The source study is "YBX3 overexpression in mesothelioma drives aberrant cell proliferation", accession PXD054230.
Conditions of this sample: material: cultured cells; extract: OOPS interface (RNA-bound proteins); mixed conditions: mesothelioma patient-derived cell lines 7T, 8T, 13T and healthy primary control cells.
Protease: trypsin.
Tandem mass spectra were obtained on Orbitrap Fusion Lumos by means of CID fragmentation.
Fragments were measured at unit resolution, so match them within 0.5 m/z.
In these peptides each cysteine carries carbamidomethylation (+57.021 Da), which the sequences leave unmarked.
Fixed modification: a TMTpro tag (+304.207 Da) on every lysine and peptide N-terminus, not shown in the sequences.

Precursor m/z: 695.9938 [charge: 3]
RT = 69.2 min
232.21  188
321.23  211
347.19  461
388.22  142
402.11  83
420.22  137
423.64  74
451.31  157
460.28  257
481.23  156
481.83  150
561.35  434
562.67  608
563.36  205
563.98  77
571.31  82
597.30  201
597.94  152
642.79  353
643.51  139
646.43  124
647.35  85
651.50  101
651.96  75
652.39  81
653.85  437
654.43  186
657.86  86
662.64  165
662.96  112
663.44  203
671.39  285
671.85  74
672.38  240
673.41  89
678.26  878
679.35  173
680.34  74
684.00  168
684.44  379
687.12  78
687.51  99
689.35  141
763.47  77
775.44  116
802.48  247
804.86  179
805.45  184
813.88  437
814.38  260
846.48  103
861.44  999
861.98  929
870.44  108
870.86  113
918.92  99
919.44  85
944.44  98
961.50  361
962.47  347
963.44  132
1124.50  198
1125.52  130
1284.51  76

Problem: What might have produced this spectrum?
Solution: DPEEADYCIQTLDGR
Reliability: almost certain, 99%

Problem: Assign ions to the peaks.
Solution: 232.21: y2, 347.19: y3, 402.11: y7(2+), 420.22: b1, 460.28: y4, 481.83: y8(2+), 561.35: y5, 562.67: b7(2+), 642.79: b8(2+), 646.43: b3, 671.39: y6-H2O, 689.35: y6, 763.47: b10(2+), 775.44: b4, 802.48: y7, 804.86: b11-H2O(2+), 813.88: b11(2+), 846.48: b5, 861.44: b12-H2O(2+), 870.44: b12(2+), 918.92: b13-H2O(2+), 944.44: y8-H2O or b6-NH3, 961.50: b6, 1124.50: b7, 1284.51: b8

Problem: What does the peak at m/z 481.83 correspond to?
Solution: The peak at m/z 481.83 is assigned to y8(2+), which represents the last 8 residues (CIQTLDGR), charge 2+.

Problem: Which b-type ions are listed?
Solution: b1, b3, b4, b5, b6, b7, b8, b10, b11 and b12.